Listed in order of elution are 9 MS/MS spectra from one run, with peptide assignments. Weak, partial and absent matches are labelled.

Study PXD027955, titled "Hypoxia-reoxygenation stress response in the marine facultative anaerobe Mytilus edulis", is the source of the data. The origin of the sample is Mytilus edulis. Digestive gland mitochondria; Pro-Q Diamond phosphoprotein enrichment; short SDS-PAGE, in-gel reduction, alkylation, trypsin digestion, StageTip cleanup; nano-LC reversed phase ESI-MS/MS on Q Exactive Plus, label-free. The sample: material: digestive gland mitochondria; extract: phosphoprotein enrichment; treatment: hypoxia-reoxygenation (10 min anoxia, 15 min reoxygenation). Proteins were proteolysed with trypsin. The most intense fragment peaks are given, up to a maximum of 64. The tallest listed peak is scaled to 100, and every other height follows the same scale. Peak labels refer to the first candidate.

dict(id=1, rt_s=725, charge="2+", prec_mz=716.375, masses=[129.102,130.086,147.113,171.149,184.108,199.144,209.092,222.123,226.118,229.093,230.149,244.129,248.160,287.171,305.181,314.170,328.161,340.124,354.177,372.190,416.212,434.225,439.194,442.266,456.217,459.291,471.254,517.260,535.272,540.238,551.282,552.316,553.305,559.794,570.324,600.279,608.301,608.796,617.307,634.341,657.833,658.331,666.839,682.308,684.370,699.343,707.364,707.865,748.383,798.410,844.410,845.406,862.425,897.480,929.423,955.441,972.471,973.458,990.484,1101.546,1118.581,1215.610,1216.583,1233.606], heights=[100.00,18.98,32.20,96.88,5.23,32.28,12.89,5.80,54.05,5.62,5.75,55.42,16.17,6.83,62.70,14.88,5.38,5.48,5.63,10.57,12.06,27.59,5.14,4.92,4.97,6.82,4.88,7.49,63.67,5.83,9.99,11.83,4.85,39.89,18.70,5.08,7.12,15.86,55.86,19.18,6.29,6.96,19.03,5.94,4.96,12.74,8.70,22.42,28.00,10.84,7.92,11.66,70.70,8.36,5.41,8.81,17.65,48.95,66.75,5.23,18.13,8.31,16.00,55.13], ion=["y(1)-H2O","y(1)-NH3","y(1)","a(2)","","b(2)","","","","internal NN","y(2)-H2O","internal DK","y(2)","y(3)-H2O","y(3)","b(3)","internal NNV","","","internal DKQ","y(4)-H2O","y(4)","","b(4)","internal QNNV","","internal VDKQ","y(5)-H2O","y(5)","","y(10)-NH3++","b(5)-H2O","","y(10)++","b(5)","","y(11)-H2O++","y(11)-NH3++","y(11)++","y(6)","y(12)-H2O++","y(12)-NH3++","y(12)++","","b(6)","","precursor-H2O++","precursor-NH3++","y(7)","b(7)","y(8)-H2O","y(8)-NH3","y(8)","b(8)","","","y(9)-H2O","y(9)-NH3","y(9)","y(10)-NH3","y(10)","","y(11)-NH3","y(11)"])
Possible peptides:
1. VVDKQNNVTEGTK: favoured

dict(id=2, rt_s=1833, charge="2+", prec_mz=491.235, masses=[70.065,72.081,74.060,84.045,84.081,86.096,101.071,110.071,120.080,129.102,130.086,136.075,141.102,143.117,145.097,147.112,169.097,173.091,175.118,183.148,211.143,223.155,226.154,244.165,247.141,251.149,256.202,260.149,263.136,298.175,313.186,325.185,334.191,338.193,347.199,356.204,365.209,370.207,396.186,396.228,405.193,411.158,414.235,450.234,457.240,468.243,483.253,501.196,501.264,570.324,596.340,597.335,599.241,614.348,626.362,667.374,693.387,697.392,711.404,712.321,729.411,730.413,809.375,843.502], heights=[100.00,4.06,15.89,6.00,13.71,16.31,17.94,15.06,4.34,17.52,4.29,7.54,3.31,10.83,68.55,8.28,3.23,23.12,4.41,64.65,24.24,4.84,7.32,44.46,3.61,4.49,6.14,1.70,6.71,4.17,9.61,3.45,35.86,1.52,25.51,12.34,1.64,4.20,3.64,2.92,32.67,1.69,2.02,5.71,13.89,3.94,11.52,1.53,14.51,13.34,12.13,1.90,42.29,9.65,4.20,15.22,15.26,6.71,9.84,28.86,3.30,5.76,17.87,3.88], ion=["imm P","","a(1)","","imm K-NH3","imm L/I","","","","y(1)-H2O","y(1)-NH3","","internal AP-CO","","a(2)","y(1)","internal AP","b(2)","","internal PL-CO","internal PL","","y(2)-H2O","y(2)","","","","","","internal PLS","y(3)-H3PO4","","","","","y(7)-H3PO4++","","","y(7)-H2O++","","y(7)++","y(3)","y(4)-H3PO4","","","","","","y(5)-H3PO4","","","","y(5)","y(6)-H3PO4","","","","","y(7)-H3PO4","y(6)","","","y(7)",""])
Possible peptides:
1. TAPLSTS(+79.97)PK: secure
Residues the ladder does not order: T1-A2, S5-T6

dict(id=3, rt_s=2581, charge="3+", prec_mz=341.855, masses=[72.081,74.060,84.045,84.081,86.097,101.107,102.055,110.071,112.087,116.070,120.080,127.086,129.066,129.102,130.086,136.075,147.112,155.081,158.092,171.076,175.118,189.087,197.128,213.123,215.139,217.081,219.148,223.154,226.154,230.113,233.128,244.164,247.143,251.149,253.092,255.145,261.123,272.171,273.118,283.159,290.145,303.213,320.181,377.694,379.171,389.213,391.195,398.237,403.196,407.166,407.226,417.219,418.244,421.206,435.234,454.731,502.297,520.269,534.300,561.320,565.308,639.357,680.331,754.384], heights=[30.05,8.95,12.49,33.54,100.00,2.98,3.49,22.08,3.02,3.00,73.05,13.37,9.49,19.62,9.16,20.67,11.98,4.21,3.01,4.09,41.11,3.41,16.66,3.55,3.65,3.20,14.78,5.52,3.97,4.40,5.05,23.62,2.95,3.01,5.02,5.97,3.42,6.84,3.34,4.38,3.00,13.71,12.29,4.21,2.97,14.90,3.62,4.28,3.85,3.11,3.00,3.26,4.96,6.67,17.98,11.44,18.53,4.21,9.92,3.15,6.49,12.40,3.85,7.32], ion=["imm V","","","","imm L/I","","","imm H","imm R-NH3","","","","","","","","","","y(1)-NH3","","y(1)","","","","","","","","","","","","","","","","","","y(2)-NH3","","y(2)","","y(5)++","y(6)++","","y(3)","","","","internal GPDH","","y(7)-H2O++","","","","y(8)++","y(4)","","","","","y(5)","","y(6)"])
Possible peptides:
1. IGPDHIVDR picked at isotope +2: secure
Residues the ladder does not order: G2-P3

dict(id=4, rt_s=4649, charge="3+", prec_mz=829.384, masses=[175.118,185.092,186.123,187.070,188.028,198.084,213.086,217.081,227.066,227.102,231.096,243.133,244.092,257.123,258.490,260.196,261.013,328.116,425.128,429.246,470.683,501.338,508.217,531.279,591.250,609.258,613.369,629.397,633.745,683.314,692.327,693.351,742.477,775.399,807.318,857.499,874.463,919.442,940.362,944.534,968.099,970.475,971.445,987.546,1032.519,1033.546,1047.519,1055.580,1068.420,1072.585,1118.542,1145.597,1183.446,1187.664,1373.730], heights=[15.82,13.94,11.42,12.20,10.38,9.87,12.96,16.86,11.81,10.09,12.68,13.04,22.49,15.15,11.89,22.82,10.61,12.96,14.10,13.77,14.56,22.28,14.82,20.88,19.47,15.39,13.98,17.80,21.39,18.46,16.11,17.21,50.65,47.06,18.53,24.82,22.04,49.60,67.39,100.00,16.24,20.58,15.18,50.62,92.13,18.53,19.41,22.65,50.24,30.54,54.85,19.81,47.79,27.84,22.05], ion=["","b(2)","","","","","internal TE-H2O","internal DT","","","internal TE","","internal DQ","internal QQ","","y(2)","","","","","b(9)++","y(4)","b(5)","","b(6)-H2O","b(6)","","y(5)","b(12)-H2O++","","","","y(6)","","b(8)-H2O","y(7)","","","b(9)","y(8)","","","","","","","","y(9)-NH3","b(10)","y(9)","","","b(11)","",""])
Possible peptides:
1. SPAHDTSEDQDTEQSDLQQIIK picked at isotope +1: secure
Residues the ladder does not order: S1-P2, A3-D5, S7-D9, T12-E13, Q19-I20, I21-K22

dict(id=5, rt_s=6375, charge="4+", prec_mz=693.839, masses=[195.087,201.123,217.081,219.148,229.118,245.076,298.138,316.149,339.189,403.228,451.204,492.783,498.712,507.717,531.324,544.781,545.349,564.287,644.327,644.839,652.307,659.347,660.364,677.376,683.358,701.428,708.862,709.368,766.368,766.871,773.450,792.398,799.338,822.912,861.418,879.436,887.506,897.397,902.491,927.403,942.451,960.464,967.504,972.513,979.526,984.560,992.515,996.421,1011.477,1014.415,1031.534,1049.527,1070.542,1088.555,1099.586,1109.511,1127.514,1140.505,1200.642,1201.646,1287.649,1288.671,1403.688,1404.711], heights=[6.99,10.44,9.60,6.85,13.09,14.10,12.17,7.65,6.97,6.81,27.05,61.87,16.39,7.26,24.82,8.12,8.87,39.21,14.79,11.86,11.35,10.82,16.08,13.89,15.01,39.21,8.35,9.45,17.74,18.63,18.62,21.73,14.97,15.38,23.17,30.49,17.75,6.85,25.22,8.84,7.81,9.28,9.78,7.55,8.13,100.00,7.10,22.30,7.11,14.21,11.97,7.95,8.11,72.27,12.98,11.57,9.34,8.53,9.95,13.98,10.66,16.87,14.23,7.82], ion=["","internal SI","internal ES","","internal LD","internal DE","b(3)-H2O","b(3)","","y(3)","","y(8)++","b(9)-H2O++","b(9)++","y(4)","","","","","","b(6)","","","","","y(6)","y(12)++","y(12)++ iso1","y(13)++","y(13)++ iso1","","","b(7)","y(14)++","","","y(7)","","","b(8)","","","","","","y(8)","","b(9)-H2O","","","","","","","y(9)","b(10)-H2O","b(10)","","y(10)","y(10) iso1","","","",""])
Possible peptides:
1. DSIAHQM(+15.99)QSILDESTDPWGIKVER picked at isotope +1: secure
Residues the ladder does not order: D1-I3, A4-Q6, E13-S14, G19-I20, V22-R24

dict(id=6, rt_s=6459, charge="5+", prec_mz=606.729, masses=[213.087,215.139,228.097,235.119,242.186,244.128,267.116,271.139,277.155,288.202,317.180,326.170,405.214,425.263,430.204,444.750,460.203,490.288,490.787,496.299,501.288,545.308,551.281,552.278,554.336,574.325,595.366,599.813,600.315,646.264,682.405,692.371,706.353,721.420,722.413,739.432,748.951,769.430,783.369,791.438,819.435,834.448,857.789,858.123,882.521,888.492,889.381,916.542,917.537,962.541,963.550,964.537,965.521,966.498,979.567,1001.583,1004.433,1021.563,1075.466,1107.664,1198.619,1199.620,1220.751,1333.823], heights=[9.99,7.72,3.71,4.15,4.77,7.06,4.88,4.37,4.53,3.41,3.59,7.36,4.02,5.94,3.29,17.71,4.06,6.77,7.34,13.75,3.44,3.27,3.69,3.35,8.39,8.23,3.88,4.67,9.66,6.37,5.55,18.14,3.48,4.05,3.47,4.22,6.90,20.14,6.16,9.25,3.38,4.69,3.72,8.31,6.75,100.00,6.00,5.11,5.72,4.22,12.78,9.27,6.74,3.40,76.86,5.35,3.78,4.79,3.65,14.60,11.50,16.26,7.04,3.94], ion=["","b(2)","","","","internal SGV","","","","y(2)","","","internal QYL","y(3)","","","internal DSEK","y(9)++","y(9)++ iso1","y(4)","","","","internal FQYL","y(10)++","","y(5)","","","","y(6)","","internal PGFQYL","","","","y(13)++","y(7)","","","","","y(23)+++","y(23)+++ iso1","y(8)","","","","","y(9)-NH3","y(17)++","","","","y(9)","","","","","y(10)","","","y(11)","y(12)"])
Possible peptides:
1. LTSGVADSEKDPGFQYLIKPISSVAHLR picked at isotope +1: secure
Residues the ladder does not order: L1-T2, S3-V5, A6-D11, P12-Q15, L27-R28

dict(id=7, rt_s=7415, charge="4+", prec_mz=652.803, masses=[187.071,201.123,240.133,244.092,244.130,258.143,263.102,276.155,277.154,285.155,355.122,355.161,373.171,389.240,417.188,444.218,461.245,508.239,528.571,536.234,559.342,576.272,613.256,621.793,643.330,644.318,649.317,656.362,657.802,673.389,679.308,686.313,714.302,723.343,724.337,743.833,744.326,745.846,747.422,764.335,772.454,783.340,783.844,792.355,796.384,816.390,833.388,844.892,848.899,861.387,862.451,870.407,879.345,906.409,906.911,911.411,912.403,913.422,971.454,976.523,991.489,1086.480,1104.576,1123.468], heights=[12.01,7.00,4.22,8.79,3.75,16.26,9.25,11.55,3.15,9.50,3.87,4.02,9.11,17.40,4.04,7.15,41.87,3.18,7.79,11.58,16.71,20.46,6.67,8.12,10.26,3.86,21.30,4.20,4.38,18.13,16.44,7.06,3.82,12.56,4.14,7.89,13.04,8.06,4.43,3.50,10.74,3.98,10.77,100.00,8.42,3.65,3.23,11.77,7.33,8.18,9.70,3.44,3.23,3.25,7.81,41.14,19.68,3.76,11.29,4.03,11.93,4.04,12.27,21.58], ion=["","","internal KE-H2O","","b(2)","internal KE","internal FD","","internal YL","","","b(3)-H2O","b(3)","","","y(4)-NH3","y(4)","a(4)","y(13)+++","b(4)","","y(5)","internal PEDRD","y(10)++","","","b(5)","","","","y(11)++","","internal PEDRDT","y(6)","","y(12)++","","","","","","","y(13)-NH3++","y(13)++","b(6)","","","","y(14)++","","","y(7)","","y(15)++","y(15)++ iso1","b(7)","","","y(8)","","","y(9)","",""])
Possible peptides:
1. DKEYLFDIPEDRDTFFDNATR picked at isotope +1: secure
Residues the ladder does not order: D1-K2, N18-R21

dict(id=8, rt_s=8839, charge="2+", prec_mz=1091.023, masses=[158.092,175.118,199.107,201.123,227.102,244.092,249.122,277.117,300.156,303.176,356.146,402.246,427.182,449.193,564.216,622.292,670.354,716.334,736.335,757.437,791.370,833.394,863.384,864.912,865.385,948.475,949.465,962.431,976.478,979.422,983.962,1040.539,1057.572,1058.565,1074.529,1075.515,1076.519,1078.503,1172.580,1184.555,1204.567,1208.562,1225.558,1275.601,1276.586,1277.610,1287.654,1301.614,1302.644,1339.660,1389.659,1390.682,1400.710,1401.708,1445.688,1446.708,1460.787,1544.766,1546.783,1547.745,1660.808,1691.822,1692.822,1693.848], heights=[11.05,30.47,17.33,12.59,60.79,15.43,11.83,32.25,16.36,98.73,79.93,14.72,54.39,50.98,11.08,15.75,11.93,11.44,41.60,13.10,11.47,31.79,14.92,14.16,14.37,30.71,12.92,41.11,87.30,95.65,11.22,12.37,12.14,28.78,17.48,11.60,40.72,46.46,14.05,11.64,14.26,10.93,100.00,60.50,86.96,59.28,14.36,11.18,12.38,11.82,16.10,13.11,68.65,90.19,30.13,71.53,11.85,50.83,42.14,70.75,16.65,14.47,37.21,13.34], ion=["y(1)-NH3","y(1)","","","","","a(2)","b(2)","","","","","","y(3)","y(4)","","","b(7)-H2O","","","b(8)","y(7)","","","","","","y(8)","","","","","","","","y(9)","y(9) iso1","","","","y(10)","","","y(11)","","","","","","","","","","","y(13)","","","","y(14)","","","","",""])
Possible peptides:
1. FEAGDITGIAELEGLVDC(+57.02)NR picked at isotope +2: secure
Residues the ladder does not order: F1-E2, A3-I6, G14-V16, C18-N19

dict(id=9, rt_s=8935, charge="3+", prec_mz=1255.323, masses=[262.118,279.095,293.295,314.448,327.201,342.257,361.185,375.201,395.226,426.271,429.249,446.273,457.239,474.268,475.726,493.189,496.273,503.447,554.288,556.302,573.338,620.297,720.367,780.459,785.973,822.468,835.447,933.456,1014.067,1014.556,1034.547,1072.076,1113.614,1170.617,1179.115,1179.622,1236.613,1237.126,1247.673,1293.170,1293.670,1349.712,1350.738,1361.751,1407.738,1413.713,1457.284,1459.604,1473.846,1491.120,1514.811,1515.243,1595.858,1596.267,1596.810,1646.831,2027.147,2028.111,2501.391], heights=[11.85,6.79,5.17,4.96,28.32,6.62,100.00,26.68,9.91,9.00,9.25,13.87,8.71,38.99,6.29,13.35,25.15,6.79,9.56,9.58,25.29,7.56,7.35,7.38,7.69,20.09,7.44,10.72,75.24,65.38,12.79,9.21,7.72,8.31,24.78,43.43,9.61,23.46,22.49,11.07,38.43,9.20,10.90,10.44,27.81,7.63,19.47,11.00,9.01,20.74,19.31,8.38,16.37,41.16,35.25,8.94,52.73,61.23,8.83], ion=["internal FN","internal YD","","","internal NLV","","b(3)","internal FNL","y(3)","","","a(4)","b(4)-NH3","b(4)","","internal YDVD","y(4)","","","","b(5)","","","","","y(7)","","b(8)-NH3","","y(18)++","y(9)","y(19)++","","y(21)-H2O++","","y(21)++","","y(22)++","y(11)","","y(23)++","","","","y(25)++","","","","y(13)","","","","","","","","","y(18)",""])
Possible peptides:
1. VFNLVYDVDLLDSQDPTN(+0.98)LQLLGRPDLNVTFTK: uncertain
2. VFNLVYDVDLLDSQDPTNLQ(+0.98)LLGRPDLNVTFTK: outside chance
These differ only in where the modification sits.